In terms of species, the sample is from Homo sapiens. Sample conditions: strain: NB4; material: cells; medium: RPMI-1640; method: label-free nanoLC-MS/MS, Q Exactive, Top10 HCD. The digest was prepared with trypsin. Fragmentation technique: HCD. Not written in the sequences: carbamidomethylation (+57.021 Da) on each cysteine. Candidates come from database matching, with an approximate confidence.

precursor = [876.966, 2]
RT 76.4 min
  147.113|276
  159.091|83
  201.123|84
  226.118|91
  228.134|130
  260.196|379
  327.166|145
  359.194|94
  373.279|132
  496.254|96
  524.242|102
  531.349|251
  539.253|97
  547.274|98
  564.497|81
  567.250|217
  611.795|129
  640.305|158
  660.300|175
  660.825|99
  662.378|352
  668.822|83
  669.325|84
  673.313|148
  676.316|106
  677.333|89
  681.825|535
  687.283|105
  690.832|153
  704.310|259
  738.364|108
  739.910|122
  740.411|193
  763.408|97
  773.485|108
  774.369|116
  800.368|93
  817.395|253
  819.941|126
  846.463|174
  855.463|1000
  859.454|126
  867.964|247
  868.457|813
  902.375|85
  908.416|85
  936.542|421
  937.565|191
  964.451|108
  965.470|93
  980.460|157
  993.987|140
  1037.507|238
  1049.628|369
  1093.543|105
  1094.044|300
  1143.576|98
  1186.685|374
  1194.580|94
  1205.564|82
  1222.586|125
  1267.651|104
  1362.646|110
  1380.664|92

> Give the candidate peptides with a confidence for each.
[+43.0058]-ALSDHHIYLEGTLLK - confident, 99%

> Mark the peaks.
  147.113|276 [y1]
  159.091|83 [?]
  201.123|84 [internal LS]
  226.118|91 [?]
  228.134|130 [b2]
  260.196|379 [y2]
  327.166|145 [?]
  359.194|94 [?]
  373.279|132 [y3]
  496.254|96 [?]
  524.242|102 [?]
  531.349|251 [y5]
  539.253|97 [a5]
  547.274|98 [b9^2+]
  564.497|81 [?]
  567.250|217 [b5]
  611.795|129 [b10^2+]
  640.305|158 [b11^2+]
  660.300|175 [?]
  660.825|99 [?]
  662.378|352 [y11^2+]
  668.822|83 [?]
  669.325|84 [?]
  673.313|148 [?]
  676.316|106 [a6]
  677.333|89 [?]
  681.825|535 [b12-H2O^2+]
  687.283|105 [?]
  690.832|153 [b12^2+]
  704.310|259 [b6]
  738.364|108 [b13-H2O^2+]
  739.910|122 [?]
  740.411|193 [?]
  763.408|97 [y13^2+]
  773.485|108 [y7]
  774.369|116 [?]
  800.368|93 [?]
  817.395|253 [b7]
  819.941|126 [y14^2+]
  846.463|174 [?]
  855.463|1000 [?]
  859.454|126 [?]
  867.964|247 [p-H2O^2+]
  868.457|813 [p-NH3^2+]
  902.375|85 [?]
  908.416|85 [?]
  936.542|421 [y8]
  937.565|191 [?]
  964.451|108 [?]
  965.470|93 [?]
  980.460|157 [b8]
  993.987|140 [?]
  1037.507|238 [?]
  1049.628|369 [y9]
  1093.543|105 [b9]
  1094.044|300 [?]
  1143.576|98 [?]
  1186.685|374 [y10]
  1194.580|94 [?]
  1205.564|82 [?]
  1222.586|125 [b10]
  1267.651|104 [?]
  1362.646|110 [b12-H2O]
  1380.664|92 [b12]

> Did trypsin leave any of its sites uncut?
None were missed.

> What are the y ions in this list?
y1, y2, y3, y5, y7, y8, y9, y10, y11, y13 and y14.